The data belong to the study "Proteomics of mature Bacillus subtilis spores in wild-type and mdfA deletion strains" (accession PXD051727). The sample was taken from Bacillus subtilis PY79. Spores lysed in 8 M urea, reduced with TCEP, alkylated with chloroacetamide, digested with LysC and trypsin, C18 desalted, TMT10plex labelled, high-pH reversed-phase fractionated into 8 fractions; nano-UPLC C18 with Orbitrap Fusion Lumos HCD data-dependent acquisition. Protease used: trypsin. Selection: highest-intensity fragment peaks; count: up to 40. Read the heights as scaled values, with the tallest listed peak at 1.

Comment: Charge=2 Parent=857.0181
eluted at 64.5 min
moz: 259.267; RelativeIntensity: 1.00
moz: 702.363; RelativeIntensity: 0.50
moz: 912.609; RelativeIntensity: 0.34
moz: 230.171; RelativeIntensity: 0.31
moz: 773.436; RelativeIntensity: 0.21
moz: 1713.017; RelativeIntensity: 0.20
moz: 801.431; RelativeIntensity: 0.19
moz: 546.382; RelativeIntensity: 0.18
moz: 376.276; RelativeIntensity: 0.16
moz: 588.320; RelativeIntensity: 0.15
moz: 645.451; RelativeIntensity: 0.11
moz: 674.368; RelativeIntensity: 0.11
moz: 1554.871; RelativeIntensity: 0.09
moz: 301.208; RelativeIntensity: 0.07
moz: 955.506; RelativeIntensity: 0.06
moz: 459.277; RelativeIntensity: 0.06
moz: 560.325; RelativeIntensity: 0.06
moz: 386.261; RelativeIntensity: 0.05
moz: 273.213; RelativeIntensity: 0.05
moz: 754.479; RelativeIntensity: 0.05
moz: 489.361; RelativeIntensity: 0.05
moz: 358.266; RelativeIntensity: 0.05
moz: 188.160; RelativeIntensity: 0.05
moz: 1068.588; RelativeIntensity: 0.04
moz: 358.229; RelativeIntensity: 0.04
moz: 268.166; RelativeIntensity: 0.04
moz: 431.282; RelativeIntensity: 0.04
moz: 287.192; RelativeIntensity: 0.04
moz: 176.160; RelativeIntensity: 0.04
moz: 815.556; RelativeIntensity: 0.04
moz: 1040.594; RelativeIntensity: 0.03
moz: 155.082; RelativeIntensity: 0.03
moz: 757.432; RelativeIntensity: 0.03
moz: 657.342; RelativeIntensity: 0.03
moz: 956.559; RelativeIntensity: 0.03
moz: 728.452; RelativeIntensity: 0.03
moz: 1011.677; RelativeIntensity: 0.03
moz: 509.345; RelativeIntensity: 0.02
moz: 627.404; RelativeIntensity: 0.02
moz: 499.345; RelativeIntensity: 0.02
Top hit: (tmt)-AGTENVPGIVGLK(tmt)
Confidence in the match: high
Mods: a TMT 6/10/11-plex tag on the N-terminus and a TMT 6/10/11-plex tag on K13
Chemical formula: C71[13C]8H135N17[15N]2O22
Monoisotopic mass: 1712.0238 Da
Intensity explained: 63%
Bond coverage: 12 of 12
Organism: Bacillus subtilis
Precursor neutral mass: 1712.022 Da
Labelled peaks:
int PG	155.08
intact tag	230.17
int PGI	268.17
a1	273.21
b1	301.21
b2	358.23
y1-H2O	358.27
y1	376.28
a3	431.28
b3	459.28
y2	489.36
y3	546.38
a4	560.33
b4	588.32
y4	645.45
a5	674.37
b5	702.36
a6	773.44
b6	801.43
y6	815.56
y7	912.61
b8	955.51
y8	1011.68
a9	1040.59
b9	1068.59